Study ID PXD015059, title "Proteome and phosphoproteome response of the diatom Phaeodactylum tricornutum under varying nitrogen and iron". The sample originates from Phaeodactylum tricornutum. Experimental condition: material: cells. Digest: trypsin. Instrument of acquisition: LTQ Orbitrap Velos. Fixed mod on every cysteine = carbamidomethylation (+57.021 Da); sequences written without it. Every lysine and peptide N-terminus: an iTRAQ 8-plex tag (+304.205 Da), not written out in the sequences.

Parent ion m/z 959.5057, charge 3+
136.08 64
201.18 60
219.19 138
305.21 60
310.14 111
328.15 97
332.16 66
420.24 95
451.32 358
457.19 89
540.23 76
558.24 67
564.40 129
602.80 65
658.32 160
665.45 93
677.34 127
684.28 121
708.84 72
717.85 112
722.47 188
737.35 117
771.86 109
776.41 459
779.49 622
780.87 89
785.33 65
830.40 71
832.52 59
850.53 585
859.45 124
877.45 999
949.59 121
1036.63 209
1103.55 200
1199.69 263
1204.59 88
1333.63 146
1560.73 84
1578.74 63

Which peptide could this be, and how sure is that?
DEGAVTPETETGSVYSVAGGTIK (confident)

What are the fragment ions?
136.08 immonium Y, 305.21 cleaved tag, 310.14 internal TPE-18, 328.15 internal TPE, 420.24 b1, 451.32 y1, 457.19 internal PETE, 558.24 internal PETET, 564.40 y2, 665.45 y3, 677.34 b4, 722.47 y4, 776.41 b5, 779.49 y5, 832.52 y6-18, 850.53 y6, 859.45 b6-18, 877.45 b6, 949.59 y7, 1036.63 y8, 1103.55 b8, 1199.69 y9, 1204.59 b9, 1333.63 b10, 1560.73 b13-18, 1578.74 b13